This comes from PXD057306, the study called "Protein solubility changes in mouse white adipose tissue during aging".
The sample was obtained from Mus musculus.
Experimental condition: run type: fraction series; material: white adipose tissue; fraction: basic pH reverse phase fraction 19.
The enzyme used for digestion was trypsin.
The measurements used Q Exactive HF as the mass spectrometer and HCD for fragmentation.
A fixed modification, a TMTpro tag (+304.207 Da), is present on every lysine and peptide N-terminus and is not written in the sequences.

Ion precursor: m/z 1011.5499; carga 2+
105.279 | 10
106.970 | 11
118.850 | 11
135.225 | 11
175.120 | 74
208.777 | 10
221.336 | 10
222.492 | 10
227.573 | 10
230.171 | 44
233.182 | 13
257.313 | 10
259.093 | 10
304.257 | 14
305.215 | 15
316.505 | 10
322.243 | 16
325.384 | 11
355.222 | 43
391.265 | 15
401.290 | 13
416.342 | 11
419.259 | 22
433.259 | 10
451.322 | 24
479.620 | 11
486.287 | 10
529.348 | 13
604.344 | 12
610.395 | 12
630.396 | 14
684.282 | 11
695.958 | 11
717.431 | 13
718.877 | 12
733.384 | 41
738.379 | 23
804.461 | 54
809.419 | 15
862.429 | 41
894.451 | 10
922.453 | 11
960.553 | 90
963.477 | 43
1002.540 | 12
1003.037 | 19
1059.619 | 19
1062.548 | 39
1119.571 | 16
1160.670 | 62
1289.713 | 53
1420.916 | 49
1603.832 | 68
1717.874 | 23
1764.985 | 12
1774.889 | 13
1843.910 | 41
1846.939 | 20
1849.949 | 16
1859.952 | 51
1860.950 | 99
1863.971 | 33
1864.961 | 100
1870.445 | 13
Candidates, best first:
#1 NGQEETVGVSSTQLIR - 0.99
Modifications: only the fixed ones
Chemical formula: C78[13C]7H145N23[15N]2O31
Precursor mass error: +6.9 ppm
Share of listed intensity explained: 48%
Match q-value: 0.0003
Observed mass: 2021.085 Da
Residues the ladder does not order: G2-Q3
Peak annotations: y1 175.120; y3 401.290; y4 529.348; y5 630.396; y6 717.431; y7 804.461; y9 960.553; y10 1059.619; y11 1160.670; y12 1289.713; y15 1603.832; b1 419.259; b3 604.344; b4 733.384; b5 862.429; b6 963.477; b7 1062.548; b8 1119.571; b14-NH3 1717.874; a1 391.265; p-H2O²⁺ 1002.540; p-NH3²⁺ 1003.037; int(EE) 259.093; intact tag 305.215